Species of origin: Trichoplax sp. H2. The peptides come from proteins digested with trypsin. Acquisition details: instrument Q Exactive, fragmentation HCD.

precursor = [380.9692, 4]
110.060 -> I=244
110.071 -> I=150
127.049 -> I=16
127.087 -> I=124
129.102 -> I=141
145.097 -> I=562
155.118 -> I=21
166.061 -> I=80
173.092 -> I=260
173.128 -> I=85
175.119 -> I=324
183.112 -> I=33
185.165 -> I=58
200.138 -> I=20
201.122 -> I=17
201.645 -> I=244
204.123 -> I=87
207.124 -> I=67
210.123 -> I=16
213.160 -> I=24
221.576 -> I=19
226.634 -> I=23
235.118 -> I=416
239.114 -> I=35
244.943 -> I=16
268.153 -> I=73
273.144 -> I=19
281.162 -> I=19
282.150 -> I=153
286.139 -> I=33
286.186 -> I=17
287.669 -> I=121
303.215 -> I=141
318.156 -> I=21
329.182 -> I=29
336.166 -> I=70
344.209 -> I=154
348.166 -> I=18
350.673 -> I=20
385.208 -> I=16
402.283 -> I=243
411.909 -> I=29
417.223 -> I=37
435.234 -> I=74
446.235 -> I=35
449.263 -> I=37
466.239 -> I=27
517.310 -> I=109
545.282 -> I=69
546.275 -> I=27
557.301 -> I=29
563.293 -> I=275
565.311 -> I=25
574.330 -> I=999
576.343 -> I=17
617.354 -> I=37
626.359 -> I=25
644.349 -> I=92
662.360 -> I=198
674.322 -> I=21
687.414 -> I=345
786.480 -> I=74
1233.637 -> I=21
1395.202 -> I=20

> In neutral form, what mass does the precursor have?
Computed: 1519.848 Da. Method: (m/z − 1.00728) × 4.

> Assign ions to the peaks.
y1+: 175.119
y2+: 303.215
y3+: 402.283
y3++: 201.645
y4+: 517.310
y5+: 574.330
y5++: 287.669
y6+: 687.414
y6++: 344.209
y7+: 786.480
y11++: 626.359
b2+: 173.092
y2-NH3+: 286.186
y5-NH3+: 557.301
y8-NH3++: 449.263
y11-H2O++: 617.354
a2+: 145.097
internal TV-CO: 173.128
internal TV-H2O: 183.112
internal VI-CO: 185.165
internal TV: 201.122
internal PH-CO: 207.124
internal VI: 213.160
internal PH: 235.118
internal HT: 239.114
internal IGD: 286.139
internal TPH-H2O: 318.156
internal TVQ: 329.182
internal TPH: 336.166
internal VIGD: 385.208
internal PHTV: 435.234
internal HTVQ: 466.239
internal PHTVQ: 563.293
internal PHTVQV: 662.360
imm. H: 110.071

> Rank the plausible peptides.
ATPHTVQVIGDVKR, near certain, 99%

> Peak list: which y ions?
y1, y2, y3, y4, y5, y6, y7 and y11.

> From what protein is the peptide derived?
Catalase (TRIADDRAFT_63434, B3SC13, Trichoplax adhaerens), residues 417 to 430.